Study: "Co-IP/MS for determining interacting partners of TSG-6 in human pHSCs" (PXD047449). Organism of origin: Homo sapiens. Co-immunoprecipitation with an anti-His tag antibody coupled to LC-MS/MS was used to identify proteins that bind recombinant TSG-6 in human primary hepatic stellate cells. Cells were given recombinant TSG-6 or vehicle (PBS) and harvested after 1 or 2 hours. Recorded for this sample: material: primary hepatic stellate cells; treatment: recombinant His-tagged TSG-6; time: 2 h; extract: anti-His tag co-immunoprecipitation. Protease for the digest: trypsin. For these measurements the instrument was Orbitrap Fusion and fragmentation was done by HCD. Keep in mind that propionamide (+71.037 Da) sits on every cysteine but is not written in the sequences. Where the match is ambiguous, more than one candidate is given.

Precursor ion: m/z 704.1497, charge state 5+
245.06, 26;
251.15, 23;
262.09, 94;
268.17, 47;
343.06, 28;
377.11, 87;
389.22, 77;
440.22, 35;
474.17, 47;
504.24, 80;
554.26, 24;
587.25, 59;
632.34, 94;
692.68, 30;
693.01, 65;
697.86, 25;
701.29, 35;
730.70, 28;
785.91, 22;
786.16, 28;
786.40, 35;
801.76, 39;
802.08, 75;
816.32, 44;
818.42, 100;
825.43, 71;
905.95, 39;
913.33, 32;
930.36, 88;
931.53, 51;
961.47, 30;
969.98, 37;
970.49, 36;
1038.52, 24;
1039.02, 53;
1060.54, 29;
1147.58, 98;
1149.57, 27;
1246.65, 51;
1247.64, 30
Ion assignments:
y3 389.22
y4 504.24
y5 632.34
y6 818.42
y8 1060.54
y9 1147.58
y10 1246.65
y15^2+ 905.95
y16^2+ 969.98
y17^2+ 1038.52
y17^3+ 692.68
y20^3+ 801.76
y21^3+ 825.43
b2 262.09
b3 377.11
b4 474.17
b5 587.25
b6 701.29
b7 816.32
b8 930.36
y16-17^2+ 961.47
b2-17 245.06
b8-17 913.33
LH internal 251.15
DPLN internal 440.22
PLNDN internal 554.26
y17^3+ iso1 693.01
y20^3+ iso1 802.08
y17^2+ iso1 1039.02
Sequence: NM[Oxidation]DPLNDNIATLLHQSSDKFVSELWKDVDR [0.99]
Elemental formula: C152H238N42O52S; Monoisotopic mass: 3515.6991 Da; Mass error: +3.7 ppm; Explained intensity: 82%; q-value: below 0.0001; Organism: Homo sapiens